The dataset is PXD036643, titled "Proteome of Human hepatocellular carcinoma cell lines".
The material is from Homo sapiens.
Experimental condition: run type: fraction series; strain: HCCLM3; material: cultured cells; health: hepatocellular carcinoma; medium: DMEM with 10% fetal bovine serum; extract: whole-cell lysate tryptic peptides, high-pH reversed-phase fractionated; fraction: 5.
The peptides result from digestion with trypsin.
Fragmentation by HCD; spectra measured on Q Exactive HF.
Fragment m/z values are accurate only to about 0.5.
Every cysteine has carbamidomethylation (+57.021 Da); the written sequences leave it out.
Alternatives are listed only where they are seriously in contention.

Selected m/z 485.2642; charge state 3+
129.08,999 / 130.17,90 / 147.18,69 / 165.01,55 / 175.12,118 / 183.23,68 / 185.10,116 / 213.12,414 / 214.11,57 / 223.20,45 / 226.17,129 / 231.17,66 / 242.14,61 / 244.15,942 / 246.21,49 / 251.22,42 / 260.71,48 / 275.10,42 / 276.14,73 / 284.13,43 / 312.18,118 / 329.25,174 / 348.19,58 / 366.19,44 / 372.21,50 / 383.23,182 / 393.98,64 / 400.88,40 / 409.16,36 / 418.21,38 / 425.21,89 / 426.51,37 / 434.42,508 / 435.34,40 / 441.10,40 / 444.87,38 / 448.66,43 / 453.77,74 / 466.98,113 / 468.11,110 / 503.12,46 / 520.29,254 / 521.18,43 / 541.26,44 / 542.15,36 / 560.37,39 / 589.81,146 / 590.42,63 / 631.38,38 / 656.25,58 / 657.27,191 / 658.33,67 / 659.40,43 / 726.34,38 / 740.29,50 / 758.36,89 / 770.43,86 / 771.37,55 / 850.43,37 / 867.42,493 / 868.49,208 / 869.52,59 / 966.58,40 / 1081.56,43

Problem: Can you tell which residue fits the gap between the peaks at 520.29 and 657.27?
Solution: A gap of 136.98 fits histidine (H), residue mass 137.06.

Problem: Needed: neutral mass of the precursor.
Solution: 1452.771 Da, calculated as (m/z − 1.00728) × 3.

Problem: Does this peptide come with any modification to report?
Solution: Negative.

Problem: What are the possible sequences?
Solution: FKPDVPLHHHAR (near certain, 99%)

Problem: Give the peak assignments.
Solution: 175.12 = y1, 246.21 = y2, 383.23 = y3, 520.29 = y4, 260.71 = y4^2+, 657.27 = y5, 329.25 = y5^2+, 770.43 = y6, 867.42 = y7, 434.42 = y7^2+, 966.58 = y8, 1081.56 = y9, 541.26 = y9^2+, 589.81 = y10^2+, 276.14 = b2, 312.18 = b8^3+, 366.19 = y3-17, 850.43 = y7-17, 631.38 = b11-18^2+, 521.18 = y4 M+1, 658.33 = y5 M+1, 771.37 = y6 M+1, 868.49 = y7 M+1

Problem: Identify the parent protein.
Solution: Intermembrane lipid transfer protein VPS13A (VPS13A, Q96RL7), residues 317 to 328.

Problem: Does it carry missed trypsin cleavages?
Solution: Zero missed sites.

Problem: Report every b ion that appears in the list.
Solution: b2 and b8.